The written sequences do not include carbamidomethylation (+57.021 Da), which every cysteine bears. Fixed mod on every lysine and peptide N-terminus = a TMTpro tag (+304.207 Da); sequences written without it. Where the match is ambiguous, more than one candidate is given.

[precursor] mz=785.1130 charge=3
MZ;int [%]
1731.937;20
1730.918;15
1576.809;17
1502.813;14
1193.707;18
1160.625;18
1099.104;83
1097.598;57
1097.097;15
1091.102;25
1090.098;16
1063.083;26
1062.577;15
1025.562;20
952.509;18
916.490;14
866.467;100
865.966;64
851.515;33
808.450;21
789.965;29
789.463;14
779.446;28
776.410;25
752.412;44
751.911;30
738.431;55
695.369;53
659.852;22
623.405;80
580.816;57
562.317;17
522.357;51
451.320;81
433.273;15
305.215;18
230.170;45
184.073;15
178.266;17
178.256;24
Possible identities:
#1 QEVDRLDASAILDTAK, 99%
Formula: C89[13C]14H175N23[15N]4O34 | Precursor mass error: +1.1 ppm | Share of listed intensity explained: 65% | Protein match: Leucine-rich PPR motif-containing protein, mitochondrial (Lrpprc, Q6PB66) | Organism: Mus musculus
Matched peaks: 866.47 [b13++ iso1], 451.32 [y1], 623.41 [y3], 865.97 [b13++], 580.82 [b7++], 738.43 [y4], 695.37 [b10++], 522.36 [y2], 752.41 [b11++ iso1], 851.52 [y5], 751.91 [b11++], 776.41 [b4], 659.85 [b9++], 808.45 [b12++], 305.22 [tag ion], 1160.63 [b7], 1193.71 [y9], 562.32 [b2], 433.27 [b1], 1730.92 [b13], 916.49 [b14++], 789.46 [y12++], 1502.81 [b11]

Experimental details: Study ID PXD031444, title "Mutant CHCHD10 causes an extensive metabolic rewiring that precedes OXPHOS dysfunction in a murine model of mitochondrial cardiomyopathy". The sample material stems from Mus musculus. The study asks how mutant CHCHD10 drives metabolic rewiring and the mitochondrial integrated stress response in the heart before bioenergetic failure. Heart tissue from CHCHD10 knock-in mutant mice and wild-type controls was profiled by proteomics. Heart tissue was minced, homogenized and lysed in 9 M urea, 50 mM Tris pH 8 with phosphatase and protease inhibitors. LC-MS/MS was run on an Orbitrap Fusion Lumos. The sample: material: heart. Peptides were produced with trypsin as the protease. Acquired on Orbitrap Fusion Lumos with HCD.